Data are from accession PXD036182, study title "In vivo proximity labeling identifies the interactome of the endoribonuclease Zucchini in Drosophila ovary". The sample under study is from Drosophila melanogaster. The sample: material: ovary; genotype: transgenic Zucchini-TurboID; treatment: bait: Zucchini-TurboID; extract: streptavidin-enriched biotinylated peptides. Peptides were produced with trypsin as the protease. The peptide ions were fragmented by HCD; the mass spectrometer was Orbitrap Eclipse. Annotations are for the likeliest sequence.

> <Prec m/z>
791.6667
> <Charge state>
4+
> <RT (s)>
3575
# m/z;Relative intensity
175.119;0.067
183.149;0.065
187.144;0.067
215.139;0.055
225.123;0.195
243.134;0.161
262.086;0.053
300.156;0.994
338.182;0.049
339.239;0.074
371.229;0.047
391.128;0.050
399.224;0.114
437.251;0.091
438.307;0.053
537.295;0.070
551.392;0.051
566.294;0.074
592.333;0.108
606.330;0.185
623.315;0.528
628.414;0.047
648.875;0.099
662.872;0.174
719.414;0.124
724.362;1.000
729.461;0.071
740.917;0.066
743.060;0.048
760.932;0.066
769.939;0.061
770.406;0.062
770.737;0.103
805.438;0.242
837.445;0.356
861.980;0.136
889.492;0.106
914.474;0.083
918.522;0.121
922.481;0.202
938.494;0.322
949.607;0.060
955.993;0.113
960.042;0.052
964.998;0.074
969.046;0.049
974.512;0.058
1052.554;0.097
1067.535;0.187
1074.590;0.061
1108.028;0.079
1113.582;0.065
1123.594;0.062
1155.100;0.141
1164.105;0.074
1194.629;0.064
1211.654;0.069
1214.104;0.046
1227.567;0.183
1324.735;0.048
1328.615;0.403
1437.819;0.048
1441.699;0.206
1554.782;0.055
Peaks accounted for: y1 +R = 175.12, y2 +Y = 338.18, y3 +V = 437.25, y4 +E = 566.29, y5 +G = 623.32, y6 +T = 724.36, y7 +I = 837.45, y8 +T = 938.49, y9 +E = 1067.54, y10 +C[+57.0215] = 1227.57, y11 +T = 1328.62, y12 +I = 1441.70, y13 +I = 1554.78, y19 2+ = 1108.03, y21 2+ +VL = 1214.10, y24 3+ +PIK = 922.48, y26 3+ +GV = 974.51, b2 +[+42.0106]-SI = 243.13, b3 +G = 300.16, b4 +V = 399.22, b9 = 949.61, b15 2+ = 805.44, b15 3+ = 537.30, b16 2+ +I = 861.98, b17 2+ +I = 918.52, b18 2+ +T = 969.05, b20 2+ +C[+57.0215]E = 1113.58, b21 2+ +T = 1164.11, b2-H2O = 225.12, b18-H2O 2+ = 960.04, b21-H2O 2+ = 1155.10, b22-H2O 2+ = 1211.65, a2 = 215.14, a4 = 371.23, internal-TC[+57.0215] = 262.09, internal-PIK = 339.24, internal-TC[+57.0215]E = 391.13, internal-VPIK = 438.31, internal-PIKVL = 551.39
Suggested sequence: [+42.0106]-SIGVPIKVLHEAEGHIITC[+57.0215]ETITGEVYR
Posterior probability: 99%
Molecular formula: C140H227N37O44S | Calculated mass: 3162.6383 Da | Mass error: -0.2 ppm | Cleavages seen: 18 of 27 | Protein: Small nuclear ribonucleoprotein Sm D3 (SmD3, O44437) | Protein's organism: Drosophila melanogaster | Measured neutral mass: 3162.638 Da
Apparently also in the isolation window: YGIQVGLTNYAAAYC[+57.0215]TGLLVAR [z=3] - y6 = 628.41, y7 = 729.46, y8 = 889.49, y9 = 1052.55, y10 = 1123.59, y11 = 1194.63